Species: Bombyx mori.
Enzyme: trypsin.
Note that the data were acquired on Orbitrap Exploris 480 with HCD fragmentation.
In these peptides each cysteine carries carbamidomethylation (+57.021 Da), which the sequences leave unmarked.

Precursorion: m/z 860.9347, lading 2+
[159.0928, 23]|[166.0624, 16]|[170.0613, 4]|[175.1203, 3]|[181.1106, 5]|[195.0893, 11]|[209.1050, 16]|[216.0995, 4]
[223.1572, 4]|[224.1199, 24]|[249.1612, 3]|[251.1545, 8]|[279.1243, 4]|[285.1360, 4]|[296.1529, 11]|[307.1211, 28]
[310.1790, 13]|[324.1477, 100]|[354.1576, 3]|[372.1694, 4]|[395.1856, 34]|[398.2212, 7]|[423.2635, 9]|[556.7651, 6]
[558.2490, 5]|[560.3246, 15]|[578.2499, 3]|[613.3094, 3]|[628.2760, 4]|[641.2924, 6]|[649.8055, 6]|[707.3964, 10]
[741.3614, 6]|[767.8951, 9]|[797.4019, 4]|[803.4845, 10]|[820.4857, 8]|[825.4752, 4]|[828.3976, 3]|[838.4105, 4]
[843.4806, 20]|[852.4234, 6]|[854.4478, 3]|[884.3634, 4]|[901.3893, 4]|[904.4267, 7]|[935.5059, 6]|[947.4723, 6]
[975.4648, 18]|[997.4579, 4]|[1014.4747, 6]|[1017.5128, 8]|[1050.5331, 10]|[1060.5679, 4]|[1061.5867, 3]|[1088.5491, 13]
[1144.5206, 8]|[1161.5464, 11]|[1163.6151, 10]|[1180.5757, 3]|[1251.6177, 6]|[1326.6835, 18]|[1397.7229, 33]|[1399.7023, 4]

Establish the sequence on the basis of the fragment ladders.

The precursor ion at m/z 860.9347 carries charge 2+, so its neutral mass is 1719.855 Da.

y ladder as read from the C-terminus, with water plus a proton (19.018) as the base:
y2 310.1790: +291.1612 = a gap that could be K + Y
y3 423.2635: +113.0845 = L/I
y4 560.3246: +137.0611 = H
y5 707.3964: +147.0718 = F
y6 820.4857: +113.0893 = L/I
y7 935.5059: +115.0202 = D
y8 1050.5331: +115.0272 = D
y9 1163.6151: +113.0820 = L/I
y10 1326.6835: +163.0684 = Y
y11 1397.7229: +71.0394 = A
MH+ - last y ion: 323.14 = a gap that could be H + W

b ions: N-terminus first, starting mass one proton (1.007):
b2 324.1477: +323.1404 = a gap that could be H + W
b3 395.1856: +71.0379 = A
b4 558.2490: +163.0634 = Y
b? 901.3893: +343.1403 = a gap, not read here
b? 1014.4747: +113.0854 = L/I
b? 1161.5464: +147.0717 = F

Reading, N- to C-terminus: {323.1404}AYLDDLFHL{291.1612} (unresolved stretches are given as masses). L is written for L/I.

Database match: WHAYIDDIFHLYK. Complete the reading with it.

323.1404: WH, 323.138 by calculation
291.1612: YK, 291.158 by calculation
The whole peptide comes to 1719.841 Da, against 1719.855 measured.

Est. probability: 99%
Fragment annotation:
159.0928: imm. W
181.1106: internal HA-CO
209.1050: internal HA
223.1572: internal HL-CO
251.1545: internal HL
285.1360: internal FH
296.1529: a2
310.1790: y2
324.1477: b2
372.1694: internal HAY
395.1856: b3
398.2212: internal IFH
423.2635: y3
558.2490: b4
560.3246: y4
649.8055: b10++
707.3964: y5
767.8951: y12++
820.4857: y6
852.4234: precursor-NH3++
901.3893: b7
935.5059: y7
1014.4747: b8
1050.5331: y8
1161.5464: b9
1163.6151: y9
1326.6835: y10
1397.7229: y11